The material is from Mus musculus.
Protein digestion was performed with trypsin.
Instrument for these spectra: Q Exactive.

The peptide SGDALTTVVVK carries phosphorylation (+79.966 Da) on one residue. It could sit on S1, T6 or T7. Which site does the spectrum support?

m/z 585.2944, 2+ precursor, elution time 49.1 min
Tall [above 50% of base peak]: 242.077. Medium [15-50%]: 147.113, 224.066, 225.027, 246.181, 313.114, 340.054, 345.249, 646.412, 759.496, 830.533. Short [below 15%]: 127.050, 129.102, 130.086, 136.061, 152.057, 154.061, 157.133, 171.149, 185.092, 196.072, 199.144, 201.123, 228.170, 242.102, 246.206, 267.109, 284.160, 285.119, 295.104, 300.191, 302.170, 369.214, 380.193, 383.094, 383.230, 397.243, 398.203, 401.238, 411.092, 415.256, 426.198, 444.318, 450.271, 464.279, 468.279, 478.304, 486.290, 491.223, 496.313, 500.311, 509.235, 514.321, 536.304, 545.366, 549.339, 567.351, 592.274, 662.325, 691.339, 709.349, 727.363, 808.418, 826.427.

b3 at 340.054, y6 at 646.412 and y8 at 830.533 can be matched with the modification on S1, but not with it on T6. Localization to S1 is in line with b3 at 340.054, y6 at 646.412 and y8 at 830.533; localization to T7 is not. The residue carrying it is S1: S(+79.97)GDALTTVVVK.

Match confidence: 0.99
Identified fragments: {"242.077": "b3-H3PO4", "646.412": "y6", "313.114": "b4-H3PO4", "340.054": "b3", "830.533": "y8", "246.181": "y2", "147.113": "y1", "759.496": "y7", "345.249": "y3", "225.027": "b2", "426.198": "b5-H3PO4", "130.086": "y1-NH3", "401.238": "internal TTVV", "545.366": "y5", "284.160": "internal TTV-H2O", "129.102": "y1-H2O", "302.170": "internal TTV", "127.050": "b2-H3PO4", "444.318": "y4", "727.363": "b8-H3PO4", "300.191": "internal TVV", "411.092": "b4", "826.427": "b9-H3PO4", "415.256": "internal LTTV", "536.304": "precursor-H3PO4^2", "201.123": "internal TV", "383.094": "a4", "228.170": "y2-H2O", "199.144": "internal VV", "171.149": "internal VV-CO", "464.279": "y9-H2O^2"}